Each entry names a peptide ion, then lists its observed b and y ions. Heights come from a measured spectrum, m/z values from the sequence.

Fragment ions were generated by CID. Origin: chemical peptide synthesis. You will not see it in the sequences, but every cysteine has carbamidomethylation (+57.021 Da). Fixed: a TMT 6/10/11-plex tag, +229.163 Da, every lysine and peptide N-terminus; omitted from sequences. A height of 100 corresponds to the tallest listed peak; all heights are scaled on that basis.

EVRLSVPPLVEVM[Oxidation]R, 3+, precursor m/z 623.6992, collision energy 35
457.29	17	b6++
478.77	33	y8++
660.42	33	b10++
724.94	100	b11++
755.94	17	y13++
774.47	33	b12++
913.57	17	b6

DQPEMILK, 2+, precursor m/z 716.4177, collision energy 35
345.20	53	b1
376.28	32	y1
473.26	51	b2
489.36	36	y2
570.31	5	b3
602.44	17	y3
699.35	25	b4
733.48	25	y4
830.39	24	b5
862.53	7	y5
943.48	35	b6
959.58	100	y6
1056.56	25	b7
1087.64	19	y7

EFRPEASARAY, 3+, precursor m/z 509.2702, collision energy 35
182.08	7	y1
253.12	4	y2
331.69	51	b3++
359.21	47	b1
380.22	4	b4++
409.22	2	y3
432.71	10	y8++
444.74	36	b5++
480.26	11	y4
523.78	12	b7++
559.30	16	b8++
567.29	25	y5
584.30	100	y10++
637.35	1	b9++
638.33	39	y6
662.38	3	b3
767.37	6	y7
864.42	33	y8

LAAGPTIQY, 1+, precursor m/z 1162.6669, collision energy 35
343.25	7	b1
414.29	24	b2
485.33	35	b3
542.35	30	b4
621.32	8	y5
639.40	6	b5
678.35	6	y6
740.45	42	b6
749.38	5	y7
820.42	9	y8
853.53	83	b7
981.59	100	b8

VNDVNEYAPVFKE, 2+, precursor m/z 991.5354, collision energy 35
329.24	9	b1
443.28	7	b2
460.28	1	y6++
505.32	16	y2
541.81	1	y7++
558.31	78	b3
652.39	26	y3
657.38	18	b4
751.46	5	y4
770.40	1	y11++
771.42	17	b5
827.42	1	y12++
848.51	100	y5
900.46	40	b6
918.01	65	b12++
919.55	56	y6
1063.53	38	b7
1082.61	31	y7
1134.56	59	b8
1211.65	10	y8
1231.62	3	b9
1325.69	20	y9
1330.68	11	b10
1424.76	35	y10
1477.75	5	b11
1539.79	4	y11
1653.83	8	y12

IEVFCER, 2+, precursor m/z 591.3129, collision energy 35
175.12	16	y1
304.16	8	y2
343.25	39	b1
464.19	9	y3
472.30	100	b2
571.37	86	b3
611.26	25	y4
710.33	76	y5
718.43	86	b4
839.37	93	y6
878.46	40	b5
1007.51	75	b6

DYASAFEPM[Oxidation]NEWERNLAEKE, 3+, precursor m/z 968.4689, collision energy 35
505.32	20	y2
544.82	20	y7++
579.30	20	b3
702.38	20	y9++
737.37	20	b5
884.44	40	b6
932.53	40	y6
945.96	20	y13++
1013.48	100	b7
1198.57	20	y18++
1280.10	20	y19++